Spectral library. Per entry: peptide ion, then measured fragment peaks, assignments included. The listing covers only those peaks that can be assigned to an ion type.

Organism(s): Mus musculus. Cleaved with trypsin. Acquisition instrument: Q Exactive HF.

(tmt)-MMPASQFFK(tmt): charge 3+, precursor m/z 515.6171
productMz=120.0810 | int=66.3 | label=Imm-F
productMz=141.1024 | int=3.6 | label=internal PA-CO
productMz=169.0974 | int=3.3 | label=internal PA
productMz=216.0978 | int=5.0 | label=internal SQ
productMz=230.1702 | int=49.8 | label=intact tag
productMz=333.2155 | int=16.1 | label=a1+
productMz=361.2104 | int=65.3 | label=b1+
productMz=376.2755 | int=49.0 | label=y1+
productMz=464.2562 | int=13.9 | label=a2+
productMz=492.2510 | int=100.0 | label=b2+
productMz=523.3442 | int=46.3 | label=y2+
productMz=589.3036 | int=5.5 | label=b3+
productMz=632.3462 | int=10.5 | label=a4+
productMz=660.3411 | int=19.6 | label=b4+
productMz=670.4124 | int=15.2 | label=y3+
productMz=719.3773 | int=4.8 | label=a5+
productMz=729.3629 | int=7.8 | label=b5-H2O+
productMz=747.3738 | int=5.6 | label=b5+
productMz=781.4445 | int=3.4 | label=y4-NH3+
productMz=875.4312 | int=2.6 | label=b6+
How sure: 99%